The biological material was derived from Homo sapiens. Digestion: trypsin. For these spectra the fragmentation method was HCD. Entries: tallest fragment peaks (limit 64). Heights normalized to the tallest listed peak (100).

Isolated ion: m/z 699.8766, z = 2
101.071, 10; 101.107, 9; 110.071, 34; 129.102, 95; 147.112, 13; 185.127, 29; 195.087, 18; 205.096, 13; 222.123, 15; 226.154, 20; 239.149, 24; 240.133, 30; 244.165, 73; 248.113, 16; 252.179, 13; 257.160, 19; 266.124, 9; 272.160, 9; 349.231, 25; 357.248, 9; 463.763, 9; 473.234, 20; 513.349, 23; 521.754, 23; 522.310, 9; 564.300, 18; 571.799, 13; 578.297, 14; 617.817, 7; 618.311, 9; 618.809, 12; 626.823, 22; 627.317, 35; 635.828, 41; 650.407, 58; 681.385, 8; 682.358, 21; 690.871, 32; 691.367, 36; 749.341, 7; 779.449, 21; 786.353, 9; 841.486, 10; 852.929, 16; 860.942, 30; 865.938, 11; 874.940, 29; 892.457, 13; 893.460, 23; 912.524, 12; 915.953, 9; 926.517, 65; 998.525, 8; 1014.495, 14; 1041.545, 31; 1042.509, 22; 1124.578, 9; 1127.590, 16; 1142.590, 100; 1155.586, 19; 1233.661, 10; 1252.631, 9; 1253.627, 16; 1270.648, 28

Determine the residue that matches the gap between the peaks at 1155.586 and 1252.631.
gap=97.045; residue=proline (P); residue mass=97.053

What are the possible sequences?
KQTDFEHRIPK (confidence 0.99)

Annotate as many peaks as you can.
101.071 is immonium Q | 101.107 is a1+ | 110.071 is immonium H | 129.102 is y1-H2O+ | 147.112 is y1+ | 226.154 is y2-H2O+ | 239.149 is b2-H2O+ | 240.133 is b2-NH3+ | 244.165 is y2+ | 257.160 is b2+ | 357.248 is y3+ | 463.763 is y7++ | 473.234 is b4+ | 513.349 is y4+ | 521.754 is b8++ | 571.799 is y9++ | 578.297 is b9++ | 617.817 is b10-H2O++ | 618.311 is b10-NH3++ | 618.809 is b10-NH3++ isotope | 626.823 is b10++ | 627.317 is y10-NH3++ | 635.828 is y10++ | 650.407 is y5+ | 690.871 is precursor-H2O++ | 691.367 is precursor-NH3++ | 749.341 is b6+ | 779.449 is y6+ | 926.517 is y7+ | 1041.545 is y8+ | 1042.509 is b8+ | 1124.578 is y9-H2O+ | 1127.590 is a9+ | 1142.590 is y9+ | 1155.586 is b9+ | 1252.631 is b10+ | 1253.627 is y10-NH3+ | 1270.648 is y10+

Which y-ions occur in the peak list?
y1, y2, y3, y4, y5, y6, y7, y8, y9 and y10.

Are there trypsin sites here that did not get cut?
The missed-cleavage count is 2, with no cut after K1 and R8.

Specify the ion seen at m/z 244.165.
The identity of the m/z 244.165 peak is y2+: the last 2 residues (PK), charge 1+.

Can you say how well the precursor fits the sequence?
Error -2.1 ppm vs. calculated m/z 699.8781.